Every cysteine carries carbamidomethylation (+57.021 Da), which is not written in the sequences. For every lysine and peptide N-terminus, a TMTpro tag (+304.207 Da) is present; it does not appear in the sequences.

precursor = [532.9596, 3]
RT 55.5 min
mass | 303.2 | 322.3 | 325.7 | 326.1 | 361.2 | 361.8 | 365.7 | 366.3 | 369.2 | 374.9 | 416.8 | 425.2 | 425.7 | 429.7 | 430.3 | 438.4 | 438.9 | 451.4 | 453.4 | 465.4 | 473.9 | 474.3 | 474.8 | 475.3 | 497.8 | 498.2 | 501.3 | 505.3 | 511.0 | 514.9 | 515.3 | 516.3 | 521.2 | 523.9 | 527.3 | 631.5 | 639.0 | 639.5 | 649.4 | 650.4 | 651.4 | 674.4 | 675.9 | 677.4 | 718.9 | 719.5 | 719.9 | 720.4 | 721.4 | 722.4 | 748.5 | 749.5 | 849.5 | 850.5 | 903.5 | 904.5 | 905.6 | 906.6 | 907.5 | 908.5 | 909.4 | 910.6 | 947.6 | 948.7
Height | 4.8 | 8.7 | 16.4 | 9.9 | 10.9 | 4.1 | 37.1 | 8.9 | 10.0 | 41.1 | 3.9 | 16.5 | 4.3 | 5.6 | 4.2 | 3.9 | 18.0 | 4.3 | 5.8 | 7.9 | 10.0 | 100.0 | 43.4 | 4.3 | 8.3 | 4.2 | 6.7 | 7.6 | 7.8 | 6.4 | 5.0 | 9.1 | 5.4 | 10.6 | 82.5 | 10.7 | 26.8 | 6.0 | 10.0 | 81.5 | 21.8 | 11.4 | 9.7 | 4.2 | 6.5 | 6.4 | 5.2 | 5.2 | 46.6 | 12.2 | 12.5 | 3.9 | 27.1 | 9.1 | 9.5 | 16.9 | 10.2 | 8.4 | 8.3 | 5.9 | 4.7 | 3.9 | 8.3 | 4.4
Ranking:
- SLGSVQAPSYGAR (99%)
Molecular formula: C63[13C]7H114N18[15N]2O22 | Cleavages seen: 6 of 12 | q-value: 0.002 | Residues whose order the peaks leave open: S1-L2, G3-S4, P8-Y10, G11-R13
Explained peaks: 303.2: y3+; 325.7: y6++; 361.2: y7++; 374.9: b5++; 425.2: y8++; 438.9: b6++; 465.4: b7-H2O++; 474.3: b7++; 505.3: b2+; 527.3: precursor-H2O+++; 631.5: b4-H2O+; 639.0: b10-H2O++; 649.4: b4+; 650.4: y6+; 651.4: y6+ isotope; 721.4: y7+; 722.4: y7+ isotope; 748.5: b5+; 749.5: b5+ isotope; 849.5: y8+; 850.5: y8+ isotope; 947.6: b7+

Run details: Origin (species): Homo sapiens. Experimental condition: material: cultured cells; extract: OOPS interface (RNA-bound proteins); mixed conditions: mesothelioma patient-derived cell lines 7T, 8T, 13T and healthy primary control cells. Proteolytic enzyme: trypsin. MS/MS on Orbitrap Fusion Lumos, fragmentation by CID. Fragment tolerance: 0.5 m/z.